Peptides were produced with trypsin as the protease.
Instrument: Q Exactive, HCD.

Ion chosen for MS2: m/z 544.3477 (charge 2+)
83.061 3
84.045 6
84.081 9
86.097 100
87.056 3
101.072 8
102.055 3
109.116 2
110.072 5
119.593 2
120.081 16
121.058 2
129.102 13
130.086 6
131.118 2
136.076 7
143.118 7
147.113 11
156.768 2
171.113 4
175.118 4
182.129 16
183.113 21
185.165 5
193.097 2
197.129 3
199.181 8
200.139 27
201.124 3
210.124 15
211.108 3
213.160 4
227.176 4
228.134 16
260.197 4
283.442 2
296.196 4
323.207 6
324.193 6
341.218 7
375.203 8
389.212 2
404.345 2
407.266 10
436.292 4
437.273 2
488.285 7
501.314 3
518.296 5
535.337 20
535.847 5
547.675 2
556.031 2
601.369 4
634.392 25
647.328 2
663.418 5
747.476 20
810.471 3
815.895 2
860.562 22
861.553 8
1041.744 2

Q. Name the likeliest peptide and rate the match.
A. QVIIVQFLK
Assignment confidence: 99%

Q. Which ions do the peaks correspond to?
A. {"84.05": "immonium Q-NH3", "84.08": "immonium K-NH3", "86.10": "immonium L/I", "101.07": "a1", "120.08": "immonium F", "129.10": "y1-H2O", "130.09": "y1-NH3", "147.11": "y1", "185.17": "int. VI-CO", "199.18": "int. II-CO", "200.14": "a2", "210.12": "b2-H2O", "211.11": "b2-NH3", "213.16": "int. VI", "227.18": "int. II", "228.13": "b2", "260.20": "y2", "323.21": "b3-H2O", "324.19": "b3-NH3", "341.22": "b3", "375.20": "int. VQF", "407.27": "y3", "436.29": "b4-H2O", "437.27": "b4-NH3", "488.29": "int. IVQF", "518.30": "y4-NH3", "535.34": "parent-H2O²⁺", "634.39": "y5", "663.42": "b6-H2O", "747.48": "y6", "860.56": "y7"}

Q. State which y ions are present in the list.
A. y1, y2, y3, y5, y6 and y7.

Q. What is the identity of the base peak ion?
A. For m/z 86.097, the assignment is immonium L/I: the immonium ion of leucine or isoleucine.

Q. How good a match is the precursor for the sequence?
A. Error in ppm: +0.7 (calculated m/z 544.3473).